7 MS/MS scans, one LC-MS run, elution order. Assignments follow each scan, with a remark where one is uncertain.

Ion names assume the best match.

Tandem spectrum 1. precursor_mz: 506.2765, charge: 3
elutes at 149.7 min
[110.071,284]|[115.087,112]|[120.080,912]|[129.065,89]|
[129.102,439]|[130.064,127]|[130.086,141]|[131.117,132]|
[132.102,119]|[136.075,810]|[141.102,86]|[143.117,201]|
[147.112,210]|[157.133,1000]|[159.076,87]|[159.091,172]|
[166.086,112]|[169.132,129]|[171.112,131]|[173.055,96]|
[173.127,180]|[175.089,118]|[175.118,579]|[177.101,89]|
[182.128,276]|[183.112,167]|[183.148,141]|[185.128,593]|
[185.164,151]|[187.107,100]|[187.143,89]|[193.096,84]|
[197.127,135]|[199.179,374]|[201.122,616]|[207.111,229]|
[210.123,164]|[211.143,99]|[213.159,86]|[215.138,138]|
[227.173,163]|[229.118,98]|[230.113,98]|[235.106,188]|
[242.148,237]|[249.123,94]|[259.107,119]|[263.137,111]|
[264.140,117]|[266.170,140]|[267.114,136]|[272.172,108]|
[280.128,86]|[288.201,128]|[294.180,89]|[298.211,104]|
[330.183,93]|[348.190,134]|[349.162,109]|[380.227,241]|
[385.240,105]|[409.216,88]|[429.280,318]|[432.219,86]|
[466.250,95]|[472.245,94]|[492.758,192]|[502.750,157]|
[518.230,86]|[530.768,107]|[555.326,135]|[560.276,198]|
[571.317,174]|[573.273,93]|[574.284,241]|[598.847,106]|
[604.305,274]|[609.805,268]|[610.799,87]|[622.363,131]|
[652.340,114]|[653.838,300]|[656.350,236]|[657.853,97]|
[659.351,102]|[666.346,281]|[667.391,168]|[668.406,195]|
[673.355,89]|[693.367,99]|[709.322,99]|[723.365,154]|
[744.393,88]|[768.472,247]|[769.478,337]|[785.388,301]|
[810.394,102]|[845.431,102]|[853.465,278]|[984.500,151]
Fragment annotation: 147.112 -> y_1 +K; 429.280 -> y_4 +PGK; 667.391 -> y_6 +TH; 853.465 -> y_7 +W; 984.500 -> y_8 +M; 492.758 -> y_8^2; 574.284 -> y_9^2 +Y; 609.805 -> y_10^2 +A; 666.346 -> y_11^2 +L; 185.128 -> b_2 +AL; 298.211 -> b_3 +L; 129.102 -> y_1-H2O; 130.086 -> y_1-NH3; 157.133 -> a_2; 348.190 -> LAY internal; 110.071 -> imm(H); 136.075 -> imm(Y); 159.091 -> imm(W)
Ranking:
  ALLAYMWTHPGKK isolated at M+1 (99%)
Elemental formula: C72H110N18O16S; Explained intensity: 30%; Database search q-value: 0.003

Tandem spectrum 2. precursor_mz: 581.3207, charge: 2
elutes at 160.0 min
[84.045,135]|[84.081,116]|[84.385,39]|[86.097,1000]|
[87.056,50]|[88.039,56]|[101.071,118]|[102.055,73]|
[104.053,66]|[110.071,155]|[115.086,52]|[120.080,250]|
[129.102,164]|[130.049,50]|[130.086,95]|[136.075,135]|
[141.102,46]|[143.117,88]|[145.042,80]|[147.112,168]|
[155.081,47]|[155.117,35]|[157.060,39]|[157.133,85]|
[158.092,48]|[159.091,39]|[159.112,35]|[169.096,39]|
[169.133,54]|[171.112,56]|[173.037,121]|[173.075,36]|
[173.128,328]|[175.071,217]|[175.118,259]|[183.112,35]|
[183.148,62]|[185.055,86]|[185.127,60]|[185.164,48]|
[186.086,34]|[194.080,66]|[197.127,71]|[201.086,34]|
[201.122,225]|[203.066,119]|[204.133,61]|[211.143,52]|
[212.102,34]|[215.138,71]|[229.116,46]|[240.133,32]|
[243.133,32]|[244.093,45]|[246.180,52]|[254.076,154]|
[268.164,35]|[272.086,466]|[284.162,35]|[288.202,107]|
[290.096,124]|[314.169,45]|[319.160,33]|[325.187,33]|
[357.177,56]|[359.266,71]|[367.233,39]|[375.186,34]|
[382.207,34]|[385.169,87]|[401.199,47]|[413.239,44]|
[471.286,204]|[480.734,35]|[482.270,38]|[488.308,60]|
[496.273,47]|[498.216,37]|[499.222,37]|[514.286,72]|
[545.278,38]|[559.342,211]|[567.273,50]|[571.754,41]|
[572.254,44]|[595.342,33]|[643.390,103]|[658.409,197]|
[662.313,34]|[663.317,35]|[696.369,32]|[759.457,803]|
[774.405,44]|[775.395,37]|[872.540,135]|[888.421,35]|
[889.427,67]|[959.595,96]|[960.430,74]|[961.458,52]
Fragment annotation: -
Ranking: none found

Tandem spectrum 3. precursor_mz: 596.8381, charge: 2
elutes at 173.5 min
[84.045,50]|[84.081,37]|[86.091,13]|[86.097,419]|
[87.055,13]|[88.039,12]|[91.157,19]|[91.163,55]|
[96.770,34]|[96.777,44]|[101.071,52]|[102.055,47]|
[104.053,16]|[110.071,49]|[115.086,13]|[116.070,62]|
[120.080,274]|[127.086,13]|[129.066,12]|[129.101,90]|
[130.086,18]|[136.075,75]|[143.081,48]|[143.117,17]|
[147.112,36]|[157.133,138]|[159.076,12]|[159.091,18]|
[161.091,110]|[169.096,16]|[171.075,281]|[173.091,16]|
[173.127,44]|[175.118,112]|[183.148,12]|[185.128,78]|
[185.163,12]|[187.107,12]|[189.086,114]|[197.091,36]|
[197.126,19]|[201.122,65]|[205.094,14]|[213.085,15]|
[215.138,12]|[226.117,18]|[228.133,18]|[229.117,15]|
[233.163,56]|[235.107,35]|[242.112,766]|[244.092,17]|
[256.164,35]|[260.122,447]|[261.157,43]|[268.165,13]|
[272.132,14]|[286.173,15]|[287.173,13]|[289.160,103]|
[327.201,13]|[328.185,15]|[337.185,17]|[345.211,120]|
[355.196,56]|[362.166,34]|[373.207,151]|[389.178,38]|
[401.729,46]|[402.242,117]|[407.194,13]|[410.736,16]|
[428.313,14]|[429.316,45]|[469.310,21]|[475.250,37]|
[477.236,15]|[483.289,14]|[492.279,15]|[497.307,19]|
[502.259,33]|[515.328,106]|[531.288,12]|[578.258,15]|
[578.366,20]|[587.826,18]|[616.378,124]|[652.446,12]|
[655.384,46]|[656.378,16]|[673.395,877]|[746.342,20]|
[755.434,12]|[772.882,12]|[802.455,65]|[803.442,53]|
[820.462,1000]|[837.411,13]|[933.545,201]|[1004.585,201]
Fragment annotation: -
Ranking: no confident match

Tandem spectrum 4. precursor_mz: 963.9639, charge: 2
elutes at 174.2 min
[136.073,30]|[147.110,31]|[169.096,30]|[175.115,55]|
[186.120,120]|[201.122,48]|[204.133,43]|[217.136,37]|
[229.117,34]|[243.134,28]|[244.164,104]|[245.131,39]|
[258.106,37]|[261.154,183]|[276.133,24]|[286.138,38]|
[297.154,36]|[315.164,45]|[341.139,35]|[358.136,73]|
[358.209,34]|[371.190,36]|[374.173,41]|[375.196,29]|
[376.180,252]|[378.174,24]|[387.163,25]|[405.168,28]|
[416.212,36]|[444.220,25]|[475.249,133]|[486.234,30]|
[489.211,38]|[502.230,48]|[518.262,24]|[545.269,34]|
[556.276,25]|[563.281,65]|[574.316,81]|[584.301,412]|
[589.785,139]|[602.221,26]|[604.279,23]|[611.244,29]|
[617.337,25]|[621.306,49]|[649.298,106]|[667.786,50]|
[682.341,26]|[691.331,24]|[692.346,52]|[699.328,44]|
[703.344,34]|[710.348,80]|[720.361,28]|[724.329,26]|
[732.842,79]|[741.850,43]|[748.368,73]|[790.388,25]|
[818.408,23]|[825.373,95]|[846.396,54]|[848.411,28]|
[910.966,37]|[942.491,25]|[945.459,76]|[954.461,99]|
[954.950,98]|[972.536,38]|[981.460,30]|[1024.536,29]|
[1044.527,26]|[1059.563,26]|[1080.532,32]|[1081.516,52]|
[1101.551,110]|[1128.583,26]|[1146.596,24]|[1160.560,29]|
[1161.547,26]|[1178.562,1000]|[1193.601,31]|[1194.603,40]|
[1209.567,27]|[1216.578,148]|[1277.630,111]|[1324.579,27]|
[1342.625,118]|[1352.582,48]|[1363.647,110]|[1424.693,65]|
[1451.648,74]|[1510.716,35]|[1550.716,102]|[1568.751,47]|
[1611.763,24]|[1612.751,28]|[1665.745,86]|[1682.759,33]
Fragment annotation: 175.115 -> y_1 +R; 692.346 -> y_6; 1081.516 -> y_9 +PYE; 1178.562 -> y_10 +P; 589.785 -> y_10^2; 1277.630 -> y_11 +V; 1424.693 -> y_12 +F; 245.131 -> b_2 +ML; 374.173 -> b_3 +E; 502.230 -> b_4 +Q; 649.298 -> b_5 +F; 748.368 -> b_6 +V; 1160.560 -> y_10-H2O; 1161.547 -> y_10-NH3; 1216.578 -> b_10-H2O; 217.136 -> a_2; 621.306 -> a_5; 954.461 -> precursor-H2O^2; 954.950 -> precursor-NH3^2; 371.190 -> LEQ internal; 136.073 -> imm(Y)
Ranking:
  MLEQFVPPYESTVTER isolated at M+1 (99%)
Elemental formula: C86H132N20O28S; Explained intensity: 35%; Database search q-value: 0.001

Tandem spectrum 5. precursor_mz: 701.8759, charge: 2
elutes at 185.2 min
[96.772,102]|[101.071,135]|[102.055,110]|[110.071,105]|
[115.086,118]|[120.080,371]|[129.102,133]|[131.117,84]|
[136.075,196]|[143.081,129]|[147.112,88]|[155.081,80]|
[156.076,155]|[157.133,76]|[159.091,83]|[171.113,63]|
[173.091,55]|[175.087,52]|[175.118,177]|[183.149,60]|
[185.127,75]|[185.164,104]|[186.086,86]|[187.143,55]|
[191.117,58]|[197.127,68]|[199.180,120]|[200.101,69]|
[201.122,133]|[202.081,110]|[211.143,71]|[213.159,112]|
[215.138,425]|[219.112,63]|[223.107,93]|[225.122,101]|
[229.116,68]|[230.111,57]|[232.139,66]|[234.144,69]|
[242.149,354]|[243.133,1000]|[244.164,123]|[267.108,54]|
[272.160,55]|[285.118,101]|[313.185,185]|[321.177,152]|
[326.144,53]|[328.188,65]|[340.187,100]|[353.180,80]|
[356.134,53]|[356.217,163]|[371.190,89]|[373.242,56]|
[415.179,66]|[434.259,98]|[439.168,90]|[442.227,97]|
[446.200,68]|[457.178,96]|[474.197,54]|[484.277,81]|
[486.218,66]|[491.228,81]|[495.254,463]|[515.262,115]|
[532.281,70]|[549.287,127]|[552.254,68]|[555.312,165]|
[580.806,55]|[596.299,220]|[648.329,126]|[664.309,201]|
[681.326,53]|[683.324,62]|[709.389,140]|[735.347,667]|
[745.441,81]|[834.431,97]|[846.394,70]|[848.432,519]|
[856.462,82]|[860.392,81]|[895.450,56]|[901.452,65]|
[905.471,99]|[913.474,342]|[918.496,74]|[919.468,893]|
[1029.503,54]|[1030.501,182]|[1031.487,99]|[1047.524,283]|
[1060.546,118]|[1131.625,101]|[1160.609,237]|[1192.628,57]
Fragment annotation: -
Ranking: no confident match

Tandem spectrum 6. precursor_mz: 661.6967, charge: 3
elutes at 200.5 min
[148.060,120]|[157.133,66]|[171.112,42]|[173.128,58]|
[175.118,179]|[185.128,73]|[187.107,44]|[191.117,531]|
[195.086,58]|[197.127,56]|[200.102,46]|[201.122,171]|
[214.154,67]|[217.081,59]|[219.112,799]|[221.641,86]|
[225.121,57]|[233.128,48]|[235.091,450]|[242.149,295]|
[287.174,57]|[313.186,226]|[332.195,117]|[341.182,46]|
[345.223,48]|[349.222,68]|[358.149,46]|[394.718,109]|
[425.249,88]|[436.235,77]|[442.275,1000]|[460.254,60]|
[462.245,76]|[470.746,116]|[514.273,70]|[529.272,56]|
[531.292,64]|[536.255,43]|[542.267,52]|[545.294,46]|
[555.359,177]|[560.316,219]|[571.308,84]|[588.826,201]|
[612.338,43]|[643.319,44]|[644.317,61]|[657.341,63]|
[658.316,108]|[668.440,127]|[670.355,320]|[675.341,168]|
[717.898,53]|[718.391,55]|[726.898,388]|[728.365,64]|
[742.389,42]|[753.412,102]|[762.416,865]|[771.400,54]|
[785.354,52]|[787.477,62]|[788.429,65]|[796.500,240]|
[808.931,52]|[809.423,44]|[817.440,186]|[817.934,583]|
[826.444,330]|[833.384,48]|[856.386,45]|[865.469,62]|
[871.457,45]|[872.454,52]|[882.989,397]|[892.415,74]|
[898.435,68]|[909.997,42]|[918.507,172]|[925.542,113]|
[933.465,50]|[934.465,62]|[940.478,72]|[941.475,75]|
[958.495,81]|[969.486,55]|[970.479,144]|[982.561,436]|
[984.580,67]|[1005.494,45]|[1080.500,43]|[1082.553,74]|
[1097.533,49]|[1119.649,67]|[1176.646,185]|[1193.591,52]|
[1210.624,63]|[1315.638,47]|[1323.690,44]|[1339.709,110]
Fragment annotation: 175.118 -> y_1 +R; 345.223 -> y_3 +GI; 442.275 -> y_4 +P; 221.641 -> y_4^2; 555.359 -> y_5 +I; 668.440 -> y_6 +L; 796.500 -> y_8 +GA; 925.542 -> y_9 +E; 982.561 -> y_10 +G; 560.316 -> y_11^2 +H; 1176.646 -> y_12 +G; 588.826 -> y_12^2; 1339.709 -> y_13 +Y; 670.355 -> y_13^2; 726.898 -> y_14^2 +L; 762.416 -> y_15^2 +A; 826.444 -> y_16^2 +Q; 882.989 -> y_17^2 +L; 918.507 -> y_18^2 +A; 219.112 -> b_2 +FA; 332.195 -> b_3 +L; 460.254 -> b_4 +Q; 531.292 -> b_5 +A; 1315.638 -> b_13; 658.316 -> b_13^2; 771.400 -> b_15^2 +LI; 425.249 -> y_4-NH3; 717.898 -> y_14-H2O^2; 718.391 -> y_14-NH3^2; 753.412 -> y_15-H2O^2; 817.440 -> y_16-H2O^2; 817.934 -> y_16-NH3^2; 909.997 -> y_18-NH3^2; 191.117 -> a_2; 157.133 -> AL-CO internal; 171.112 -> GI internal; 185.128 -> AL internal; 195.086 -> GH internal; 200.102 -> QA internal; 214.154 -> LQ-CO internal; 242.149 -> LQ internal; 313.186 -> ALQ internal; 358.149 -> YGH internal
Ranking:
  FALQALYGHGEGALIPGIR (99%)
Elemental formula: C92H143N25O24; Mass error: -2.8 ppm; Explained intensity: 69%; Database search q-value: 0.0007

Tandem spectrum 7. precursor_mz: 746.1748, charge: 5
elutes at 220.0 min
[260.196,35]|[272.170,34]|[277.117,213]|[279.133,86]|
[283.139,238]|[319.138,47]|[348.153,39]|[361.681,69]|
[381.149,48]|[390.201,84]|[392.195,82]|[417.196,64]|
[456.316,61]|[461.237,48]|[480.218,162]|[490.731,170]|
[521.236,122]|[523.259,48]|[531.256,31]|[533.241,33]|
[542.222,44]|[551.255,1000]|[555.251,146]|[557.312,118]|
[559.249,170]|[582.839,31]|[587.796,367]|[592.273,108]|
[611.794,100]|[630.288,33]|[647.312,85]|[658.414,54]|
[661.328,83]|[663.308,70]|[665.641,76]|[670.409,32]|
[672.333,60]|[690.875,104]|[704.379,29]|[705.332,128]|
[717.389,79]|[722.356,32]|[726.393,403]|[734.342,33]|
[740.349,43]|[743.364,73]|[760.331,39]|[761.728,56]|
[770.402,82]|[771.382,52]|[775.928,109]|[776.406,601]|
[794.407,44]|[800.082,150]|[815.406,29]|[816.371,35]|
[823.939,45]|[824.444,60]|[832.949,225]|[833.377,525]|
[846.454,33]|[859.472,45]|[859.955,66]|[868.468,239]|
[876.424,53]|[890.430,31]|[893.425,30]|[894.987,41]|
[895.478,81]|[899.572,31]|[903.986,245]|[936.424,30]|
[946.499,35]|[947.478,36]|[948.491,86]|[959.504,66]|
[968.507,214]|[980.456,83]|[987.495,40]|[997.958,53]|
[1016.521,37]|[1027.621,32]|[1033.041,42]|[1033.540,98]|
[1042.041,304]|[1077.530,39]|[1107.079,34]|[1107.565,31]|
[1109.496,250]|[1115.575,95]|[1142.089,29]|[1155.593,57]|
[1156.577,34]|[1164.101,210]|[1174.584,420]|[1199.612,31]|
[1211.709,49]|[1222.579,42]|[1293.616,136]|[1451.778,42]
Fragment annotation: 260.196 -> y_2 +LK; 381.149 -> b_3 +HNE; 480.218 -> b_4 +V; 551.255 -> b_5 +A; 705.332 -> b_7 +PG; 417.196 -> b_8^2 +Q; 980.456 -> b_9 +F; 490.731 -> b_9^2; 1109.496 -> b_10 +E; 555.251 -> b_10^2; 1222.579 -> b_11 +I; 611.794 -> b_11^2; 1293.616 -> b_12 +A; 647.312 -> b_12^2; 672.333 -> b_18^3; 743.364 -> b_20^3 +NV; 533.241 -> b_5-H2O; 523.259 -> a_5; 283.139 -> PGQ internal; 348.153 -> FEA internal; 390.201 -> FEI internal; 461.237 -> FEIA internal; 559.249 -> PGQFE internal
Ranking:
  HNEVAPGQFEIARFFEAANVASDHQQLIM[+15.9949]TVLK (40%)

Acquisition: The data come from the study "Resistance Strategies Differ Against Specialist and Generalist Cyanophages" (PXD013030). The sample: organism: Synechococcus; treatment: cyanophage infection. The digest was prepared with trypsin. Note that the data were acquired on Q Exactive with HCD fragmentation.